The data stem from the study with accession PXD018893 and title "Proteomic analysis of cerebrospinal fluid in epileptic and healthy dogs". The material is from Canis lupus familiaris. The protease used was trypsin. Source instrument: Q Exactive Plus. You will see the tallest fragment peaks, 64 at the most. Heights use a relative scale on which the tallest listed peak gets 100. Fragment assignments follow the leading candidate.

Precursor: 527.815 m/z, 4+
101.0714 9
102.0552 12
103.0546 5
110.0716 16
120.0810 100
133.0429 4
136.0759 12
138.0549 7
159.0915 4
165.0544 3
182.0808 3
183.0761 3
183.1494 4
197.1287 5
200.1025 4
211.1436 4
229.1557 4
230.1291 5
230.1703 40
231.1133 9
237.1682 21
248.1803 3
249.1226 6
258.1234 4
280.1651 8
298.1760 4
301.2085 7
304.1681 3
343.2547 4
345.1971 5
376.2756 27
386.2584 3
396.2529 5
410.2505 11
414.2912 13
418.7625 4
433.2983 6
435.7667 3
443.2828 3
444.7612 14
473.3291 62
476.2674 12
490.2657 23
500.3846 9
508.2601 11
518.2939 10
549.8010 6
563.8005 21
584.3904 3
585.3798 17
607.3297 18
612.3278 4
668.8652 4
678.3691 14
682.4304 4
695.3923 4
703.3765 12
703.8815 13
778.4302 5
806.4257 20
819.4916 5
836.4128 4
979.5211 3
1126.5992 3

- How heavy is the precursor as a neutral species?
  2107.231 Da, the result of (m/z minus 1.00728) times 4.

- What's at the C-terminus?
  Residue: lysine (K).

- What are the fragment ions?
  imm. E	102.0552
imm. H	110.0716
imm. F	120.0810
imm. C(cam)	133.0429
int. PL-CO	183.1494
int. VP	197.1287
int. PL	211.1436
cleaved tag	230.1703
y2++	237.1682
int. PLS-H2O	280.1651
int. PLS	298.1760
b1	343.2547
y1	376.2756
b5++	410.2505
y2	473.3291
y10+++	476.2674
b6++	490.2657
b7++	563.8005
b3	585.3798
b8++	612.3278
b9++	668.8652
b4	682.4304
b10-H2O++	703.3765
b10-H2O++ iso1	703.8815
b5	819.4916
b6	979.5211
b7	1126.5992

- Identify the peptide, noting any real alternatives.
  [+229.1629]-LIEPHC[+57.0215]FPLSLVPK[+229.1629] (0.99)

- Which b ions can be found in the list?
  b1, b3, b4, b5, b6, b7, b8 and b9.

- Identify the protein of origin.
  Complement component C7 (C7, A0A8P0T2K7), residues 556 to 569; the same sequence is also encoded elsewhere (other genes: 7).

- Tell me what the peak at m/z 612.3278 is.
  m/z 612.3278 is b8++: the first 8 residues (LIEPHCFP), charge 2+.

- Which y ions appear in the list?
  y1, y2 and y10.